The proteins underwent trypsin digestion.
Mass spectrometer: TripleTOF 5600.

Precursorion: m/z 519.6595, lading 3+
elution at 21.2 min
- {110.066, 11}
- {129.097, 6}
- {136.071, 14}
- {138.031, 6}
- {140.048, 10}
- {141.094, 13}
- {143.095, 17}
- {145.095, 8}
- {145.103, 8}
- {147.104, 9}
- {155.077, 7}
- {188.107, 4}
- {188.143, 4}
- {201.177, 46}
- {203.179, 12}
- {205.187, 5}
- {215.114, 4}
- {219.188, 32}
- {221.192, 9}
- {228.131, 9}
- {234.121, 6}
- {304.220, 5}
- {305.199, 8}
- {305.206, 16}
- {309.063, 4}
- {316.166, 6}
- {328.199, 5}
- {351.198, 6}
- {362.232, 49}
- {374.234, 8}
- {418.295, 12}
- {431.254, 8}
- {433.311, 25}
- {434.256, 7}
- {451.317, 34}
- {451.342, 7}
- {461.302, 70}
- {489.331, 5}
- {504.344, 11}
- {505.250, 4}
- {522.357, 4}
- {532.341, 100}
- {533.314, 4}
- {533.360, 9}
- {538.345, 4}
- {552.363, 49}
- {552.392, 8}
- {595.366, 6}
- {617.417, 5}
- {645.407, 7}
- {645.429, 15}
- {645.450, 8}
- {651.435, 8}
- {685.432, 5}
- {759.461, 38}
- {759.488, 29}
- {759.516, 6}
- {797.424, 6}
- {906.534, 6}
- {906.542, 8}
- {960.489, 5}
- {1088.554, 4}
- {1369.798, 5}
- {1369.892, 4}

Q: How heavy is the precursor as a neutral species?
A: 1555.957 Da, from (m/z − 1.00728) × 3.

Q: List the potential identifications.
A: [+304.2054]-GVAINFVTK[+304.2054] (0.99)

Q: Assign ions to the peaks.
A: 451.317 is y1, 552.363 is y2, 651.435 is y3, 362.232 is b1, 461.302 is b2, 532.341 is b3, 645.429 is b4, 759.461 is b5, 906.534 is b6, 433.311 is a2, 504.344 is a3

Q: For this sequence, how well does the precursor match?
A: +1.2 ppm, based on a calculated m/z of 519.6589.

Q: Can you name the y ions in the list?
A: y1, y2 and y3.

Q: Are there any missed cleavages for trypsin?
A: No.